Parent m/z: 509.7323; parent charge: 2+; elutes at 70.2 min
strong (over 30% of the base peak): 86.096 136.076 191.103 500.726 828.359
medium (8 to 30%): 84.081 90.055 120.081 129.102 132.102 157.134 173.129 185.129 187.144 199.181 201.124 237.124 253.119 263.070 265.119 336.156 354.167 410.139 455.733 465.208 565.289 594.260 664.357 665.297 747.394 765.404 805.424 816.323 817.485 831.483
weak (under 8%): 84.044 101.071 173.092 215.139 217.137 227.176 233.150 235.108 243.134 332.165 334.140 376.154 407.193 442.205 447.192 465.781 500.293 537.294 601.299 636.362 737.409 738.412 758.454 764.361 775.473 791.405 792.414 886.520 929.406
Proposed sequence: ALM(ox)DFAYTA (very strong)
Formula: C46H67N9O15S; Theoretical neutral mass: 1017.4477 Da; Precursor mass error: +2.3 ppm; Cleavages seen: 7 of 8; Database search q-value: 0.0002; Protein match: Zinc finger and BTB domain-containing protein 7A (ZBTB7A, O95365); Taxon: Homo sapiens; Precursor neutral mass: 1017.450 Da; Residues whose order the peaks leave open: A1-L2
Peak annotations: 86.10: imm(L/I), 90.06: y1, 120.08: imm(F), 136.08: imm(Y), 157.13: a2, 173.09: y2-H2O, 185.13: b2, 191.10: y2, 235.11: internal AY, 237.12: internal YT-CO, 263.07: internal M(ox)D, 265.12: internal YT, 332.17: b3, 334.14: internal DFA, 336.16: y3-H2O, 354.17: y3, 376.15: internal LM(ox)D, 407.19: y4-H2O, 410.14: internal M(ox)DF, 447.19: b4, 500.73: prec-H2O^2, 594.26: b5, 601.30: b6-CH4SO, 665.30: b6, 764.36: b7-CH4SO, 816.32: y7-H2O, 828.36: b7, 929.41: b8

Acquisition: The sample under study is from Homo sapiens. Experimental condition: run type: fraction series; strain: SK-N-MC expressing HLA-A*02:01; material: cells; health: Ewing sarcoma; treatment: interferon gamma; dose: 100 IU/mL; time: 24 h; extract: HLA class I peptides (bb7.2 immunoprecipitation); fraction: 4. Enzyme field: none; sample not digested. How were the spectra acquired? On Orbitrap Fusion, using HCD.